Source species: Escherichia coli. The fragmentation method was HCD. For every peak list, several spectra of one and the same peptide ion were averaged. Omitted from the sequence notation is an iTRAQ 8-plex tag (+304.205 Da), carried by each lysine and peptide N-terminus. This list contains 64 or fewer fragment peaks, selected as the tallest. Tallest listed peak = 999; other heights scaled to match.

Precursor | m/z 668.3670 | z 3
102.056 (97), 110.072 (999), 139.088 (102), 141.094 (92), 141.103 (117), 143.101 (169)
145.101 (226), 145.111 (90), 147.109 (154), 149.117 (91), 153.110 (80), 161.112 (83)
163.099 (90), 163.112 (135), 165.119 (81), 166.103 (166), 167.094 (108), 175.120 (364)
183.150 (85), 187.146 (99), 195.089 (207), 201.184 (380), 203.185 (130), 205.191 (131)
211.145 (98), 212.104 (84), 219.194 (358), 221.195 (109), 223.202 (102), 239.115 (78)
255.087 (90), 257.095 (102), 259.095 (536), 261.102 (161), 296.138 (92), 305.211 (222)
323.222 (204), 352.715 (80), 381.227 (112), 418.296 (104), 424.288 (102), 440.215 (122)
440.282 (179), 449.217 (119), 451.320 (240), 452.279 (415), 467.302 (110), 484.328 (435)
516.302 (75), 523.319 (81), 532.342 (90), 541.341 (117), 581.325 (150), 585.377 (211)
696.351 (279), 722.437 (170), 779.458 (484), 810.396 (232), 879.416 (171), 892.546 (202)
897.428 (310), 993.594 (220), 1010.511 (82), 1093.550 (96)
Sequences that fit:
1) FEDNSLTIGHTPLVR: 99%
Matched intensity: 54%; Protein's organism: Escherichia coli; Residues whose order the peaks leave open: P12-V14
Assignments: immonium E = 102.056 | immonium H = 110.072 | internal GH-CO = 167.094 | y1 = 175.120 | internal PL-CO = 183.150 | internal GH = 195.089 | internal PL = 211.145 | internal HT = 239.115 | internal GHT = 296.138 | tag ion = 305.211 | y6-H2O++ = 352.715 | y7-H2O++ = 381.227 | a1 = 424.288 | b1 = 452.279 | y4-NH3 = 467.302 | y4 = 484.328 | b2 = 581.325 | y5 = 585.377 | b3 = 696.351 | y6 = 722.437 | y7 = 779.458 | b4 = 810.396 | b5-H2O = 879.416 | y8 = 892.546 | b5 = 897.428 | y9 = 993.594 | b6 = 1010.511 | b7-H2O = 1093.550